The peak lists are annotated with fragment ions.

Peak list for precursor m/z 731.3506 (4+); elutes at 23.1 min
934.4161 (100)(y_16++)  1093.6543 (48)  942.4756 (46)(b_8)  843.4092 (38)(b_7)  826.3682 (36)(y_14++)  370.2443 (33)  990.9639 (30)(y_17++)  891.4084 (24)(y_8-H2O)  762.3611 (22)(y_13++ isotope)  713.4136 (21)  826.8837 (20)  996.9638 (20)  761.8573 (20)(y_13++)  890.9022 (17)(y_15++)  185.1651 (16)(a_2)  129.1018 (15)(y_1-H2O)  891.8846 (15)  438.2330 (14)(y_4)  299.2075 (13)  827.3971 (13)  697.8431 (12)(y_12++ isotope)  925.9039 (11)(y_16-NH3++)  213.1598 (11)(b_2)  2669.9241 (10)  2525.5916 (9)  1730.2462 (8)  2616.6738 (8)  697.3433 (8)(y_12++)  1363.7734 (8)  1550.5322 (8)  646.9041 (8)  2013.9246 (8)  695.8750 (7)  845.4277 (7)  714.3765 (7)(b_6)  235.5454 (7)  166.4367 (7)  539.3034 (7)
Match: VLEKEDEVLSEEEQERADEVQYGAK, 90%
Elemental formula: C123H196N32O50
Mass error: -1.5 ppm
Observed mass: 2921.373 Da
Order not fixed by the main ion series: V1-L2, E3-D6, Q14-Q21, Y22-K25

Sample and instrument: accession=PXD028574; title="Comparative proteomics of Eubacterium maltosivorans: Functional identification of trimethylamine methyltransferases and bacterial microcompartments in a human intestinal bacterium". In terms of species, the sample is from Eubacterium maltosivorans. The sample: material: cells; medium: basal medium with 2.5 g/L peptone and 2.5 g/L yeast extract; treatment: carnitine; dose: 20 mM; time: late exponential phase. Peptides were generated by digestion with trypsin. Instrument = Orbitrap Exploris 480; fragmentation = HCD.